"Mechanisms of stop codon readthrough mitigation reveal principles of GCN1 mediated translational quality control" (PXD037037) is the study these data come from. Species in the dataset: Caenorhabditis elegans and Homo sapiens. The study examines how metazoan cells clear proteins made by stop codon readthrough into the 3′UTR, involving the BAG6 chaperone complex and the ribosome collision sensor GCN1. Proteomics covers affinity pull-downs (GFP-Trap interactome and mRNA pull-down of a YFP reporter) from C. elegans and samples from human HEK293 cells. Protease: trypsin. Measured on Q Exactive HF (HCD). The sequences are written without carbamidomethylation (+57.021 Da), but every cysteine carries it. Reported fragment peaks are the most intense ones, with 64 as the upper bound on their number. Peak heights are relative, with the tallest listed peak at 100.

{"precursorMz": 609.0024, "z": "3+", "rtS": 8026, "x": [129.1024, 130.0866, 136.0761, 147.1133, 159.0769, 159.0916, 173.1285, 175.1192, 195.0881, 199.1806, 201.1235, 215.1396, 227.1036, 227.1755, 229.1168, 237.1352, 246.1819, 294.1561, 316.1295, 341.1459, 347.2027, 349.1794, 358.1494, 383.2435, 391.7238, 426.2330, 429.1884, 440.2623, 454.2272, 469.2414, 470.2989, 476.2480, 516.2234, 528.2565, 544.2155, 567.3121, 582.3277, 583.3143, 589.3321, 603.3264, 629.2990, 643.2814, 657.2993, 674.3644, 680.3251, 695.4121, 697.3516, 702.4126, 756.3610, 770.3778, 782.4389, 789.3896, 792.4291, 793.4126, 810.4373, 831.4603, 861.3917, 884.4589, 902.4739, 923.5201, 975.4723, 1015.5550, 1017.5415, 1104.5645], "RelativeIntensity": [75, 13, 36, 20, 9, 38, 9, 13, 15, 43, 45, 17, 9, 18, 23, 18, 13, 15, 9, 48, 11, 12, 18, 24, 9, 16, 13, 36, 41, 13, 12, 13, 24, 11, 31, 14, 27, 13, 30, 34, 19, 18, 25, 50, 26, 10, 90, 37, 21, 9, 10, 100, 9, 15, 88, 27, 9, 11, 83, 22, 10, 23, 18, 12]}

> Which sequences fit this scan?
DLKPENILLDAYGHVK (99%)

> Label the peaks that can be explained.
ion	m/z
y1-H2O	129.1024
y1-NH3	130.0866
immonium Y	136.0761
y1	147.1133
int. GH	195.0881
int. IL-CO	199.1806
a2	201.1235
int. PE	227.1036
int. IL	227.1755
b2	229.1168
int. HV	237.1352
y2	246.1819
int. GHV	294.1561
int. PEN	341.1459
b6++	349.1794
int. YGH	358.1494
y3	383.2435
int. AYGH	429.1884
y4	440.2623
int. PENI	454.2272
int. KPEN	469.2414
b10-H2O++	567.3121
b5	583.3143
y5	603.3264
y6	674.3644
b6-NH3	680.3251
b6	697.3516
a7	782.4389
y7	789.3896
b7-H2O	792.4291
b7-NH3	793.4126
b7	810.4373
y8-H2O	884.4589
y8	902.4739
b8	923.5201
y9	1015.5550